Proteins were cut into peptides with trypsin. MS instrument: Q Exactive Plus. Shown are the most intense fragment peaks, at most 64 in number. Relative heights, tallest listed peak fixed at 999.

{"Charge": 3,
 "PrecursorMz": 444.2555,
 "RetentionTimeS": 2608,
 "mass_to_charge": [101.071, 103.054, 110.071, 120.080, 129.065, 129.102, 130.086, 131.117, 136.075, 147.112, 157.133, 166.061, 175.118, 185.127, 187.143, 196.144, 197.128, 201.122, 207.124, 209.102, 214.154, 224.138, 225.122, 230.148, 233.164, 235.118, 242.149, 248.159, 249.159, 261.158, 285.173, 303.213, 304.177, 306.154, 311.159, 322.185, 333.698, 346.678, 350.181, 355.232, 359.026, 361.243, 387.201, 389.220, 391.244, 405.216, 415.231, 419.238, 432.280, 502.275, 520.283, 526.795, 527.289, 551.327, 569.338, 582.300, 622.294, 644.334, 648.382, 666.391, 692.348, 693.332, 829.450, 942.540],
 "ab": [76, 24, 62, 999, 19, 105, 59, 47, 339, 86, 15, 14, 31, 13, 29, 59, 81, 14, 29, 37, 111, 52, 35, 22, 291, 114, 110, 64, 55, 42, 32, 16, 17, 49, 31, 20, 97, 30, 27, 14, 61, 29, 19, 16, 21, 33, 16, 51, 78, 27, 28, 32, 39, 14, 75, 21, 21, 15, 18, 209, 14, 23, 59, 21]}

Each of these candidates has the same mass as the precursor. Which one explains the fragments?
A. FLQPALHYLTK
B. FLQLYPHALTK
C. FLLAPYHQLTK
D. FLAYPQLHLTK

Final answer: B, FLQLYPHALTK. b and y ions matched to peaks: 6 for A, 13 for B, 4 for C and 4 for D.

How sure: 0.99
Assignments: 147.112 y1, 248.159 y2, 361.243 y3, 432.280 y4, 569.338 y5, 285.173 y5^2+, 666.391 y6, 333.698 y6^2+, 829.450 y7, 415.231 y7^2+, 942.540 y8, 261.158 b2, 389.220 b3, 129.102 y1-H2O, 130.086 y1-NH3, 230.148 y2-H2O, 551.327 y5-H2O, 648.382 y6-H2O, 526.795 y9-H2O^2+, 527.289 y9-NH3^2+, 233.164 a2, 157.133 internal-AL-CO, 185.127 internal-AL, 207.124 internal-PH-CO, 209.102 internal-HA, 214.154 internal-LQ-CO, 235.118 internal-PH, 242.149 internal-LQ, 306.154 internal-PHA, 322.185 internal-HAL, 355.232 internal-LQL, 419.238 internal-PHAL, 520.283 internal-PHALT, 101.071 immonium Q, 110.071 immonium H, 120.080 immonium F, 136.075 immonium Y